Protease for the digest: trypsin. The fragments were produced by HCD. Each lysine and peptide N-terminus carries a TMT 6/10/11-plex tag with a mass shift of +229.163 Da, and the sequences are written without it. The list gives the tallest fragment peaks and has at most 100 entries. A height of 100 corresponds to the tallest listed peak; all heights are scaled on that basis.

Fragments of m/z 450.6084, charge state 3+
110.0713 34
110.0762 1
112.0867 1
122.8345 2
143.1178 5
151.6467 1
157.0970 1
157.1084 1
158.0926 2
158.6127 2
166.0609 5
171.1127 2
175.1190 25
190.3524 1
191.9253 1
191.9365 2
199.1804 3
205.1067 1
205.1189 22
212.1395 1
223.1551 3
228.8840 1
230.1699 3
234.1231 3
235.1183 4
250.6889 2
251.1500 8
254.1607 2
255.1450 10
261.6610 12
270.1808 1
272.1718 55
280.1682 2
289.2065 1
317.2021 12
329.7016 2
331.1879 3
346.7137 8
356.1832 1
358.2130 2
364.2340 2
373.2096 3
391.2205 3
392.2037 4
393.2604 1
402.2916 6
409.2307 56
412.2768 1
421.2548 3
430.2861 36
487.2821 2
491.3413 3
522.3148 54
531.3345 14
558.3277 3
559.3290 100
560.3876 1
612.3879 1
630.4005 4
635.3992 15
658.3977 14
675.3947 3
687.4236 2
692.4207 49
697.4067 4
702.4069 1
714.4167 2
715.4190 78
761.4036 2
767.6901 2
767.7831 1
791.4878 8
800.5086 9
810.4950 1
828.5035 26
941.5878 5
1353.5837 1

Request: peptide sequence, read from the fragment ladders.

The 3+ precursor ion, m/z 450.6084, has neutral mass 1348.803 Da.

y series | from C-terminus | start H2O + H+ (19.018):
y1 175.1190: +156.1012 = R
y2 272.1718: +97.0528 = P
y3 409.2307: +137.0589 = H
y4 522.3148: +113.0841 = L/I
y5 635.3992: +113.0844 = L/I
y6 692.4207: +57.0215 = G
y7 791.4878: +99.0671 = V
The whole peptide (MH+) lies 558.32 above the last y ion, matching unidentified residues

b ions in order from the N-terminus, measured from a proton (1.007):
b1 317.2021: +316.1948 = S with the terminal +229.16
b2 430.2861: +113.0840 = L/I
b3 559.3290: +129.0429 = E
b4 658.3977: +99.0687 = V
b5 715.4190: +57.0213 = G
b6 828.5035: +113.0845 = L/I
b7 941.5878: +113.0843 = L/I
Gap between the last b ion and the whole peptide (MH+, less water): 390.21 = unidentified residues

Peptide matched to the spectrum: SLEVGLIHPR, computed mass 1348.803 Da. Telling L from I takes more than these masses.

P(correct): 0.99
Annotated peaks:
175.12: y1
272.17: y2
409.23: y3
205.12: y3++
522.31: y4
261.66: y4++
635.40: y5
692.42: y6
346.71: y6++
791.49: y7
317.20: b1
430.29: b2
559.33: b3
658.40: b4
715.42: b5
828.50: b6
941.59: b7
157.11: y1-H2O
158.09: y1-NH3
254.16: y2-H2O
255.15: y2-NH3
391.22: y3-H2O
392.20: y3-NH3
675.39: y6-NH3
412.28: b2-H2O
697.41: b5-H2O
810.50: b6-H2O
289.21: a1
402.29: a2
531.33: a3
630.40: a4
687.42: a5
800.51: a6
143.12: GL-CO internal
157.10: VG internal
171.11: GL internal
223.16: IH-CO internal
235.12: HP internal
251.15: IH internal
270.18: VGL internal
364.23: LIH internal
421.25: GLIH internal
110.07: Imm-H
112.09: Imm-R-NH3
230.17: tag ion